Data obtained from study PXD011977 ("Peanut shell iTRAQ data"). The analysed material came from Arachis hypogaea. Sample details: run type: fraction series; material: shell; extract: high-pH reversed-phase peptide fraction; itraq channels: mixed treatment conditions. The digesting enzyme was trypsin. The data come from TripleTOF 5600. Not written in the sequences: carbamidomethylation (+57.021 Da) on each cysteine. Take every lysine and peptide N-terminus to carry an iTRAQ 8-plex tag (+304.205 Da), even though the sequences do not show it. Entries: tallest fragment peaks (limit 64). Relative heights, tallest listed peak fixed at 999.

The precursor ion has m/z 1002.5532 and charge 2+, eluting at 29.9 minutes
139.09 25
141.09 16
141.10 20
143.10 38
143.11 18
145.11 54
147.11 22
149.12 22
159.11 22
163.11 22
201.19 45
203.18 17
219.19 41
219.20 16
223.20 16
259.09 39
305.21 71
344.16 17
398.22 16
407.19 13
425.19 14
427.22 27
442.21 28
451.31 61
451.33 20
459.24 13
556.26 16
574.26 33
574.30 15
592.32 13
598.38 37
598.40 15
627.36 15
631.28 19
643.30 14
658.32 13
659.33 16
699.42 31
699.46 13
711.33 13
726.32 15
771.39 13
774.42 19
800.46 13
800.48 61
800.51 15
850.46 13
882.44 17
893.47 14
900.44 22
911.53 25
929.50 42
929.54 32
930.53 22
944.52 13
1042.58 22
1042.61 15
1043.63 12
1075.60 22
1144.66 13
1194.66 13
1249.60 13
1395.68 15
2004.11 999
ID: PPQFSTIETTFK
How sure: 90%
Cleavages seen: 8 of 11 | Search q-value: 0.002 | From protein: Agglutinin (Ahy_B09g099017, A0A444XSM6) | Protein positions: 93-104 | Measured neutral mass: 2003.092 Da | Termini: one end was not made by the enzyme
Fragment matches: 451.31 y1+, 598.38 y2+, 699.42 y3+, 800.48 y4+, 929.54 y5+, 1042.61 y6+, 627.36 b3+, 774.42 b4+, 1075.60 b7+, 911.53 y5-H2O+, 944.52 b6-H2O+, 2004.11 precursor+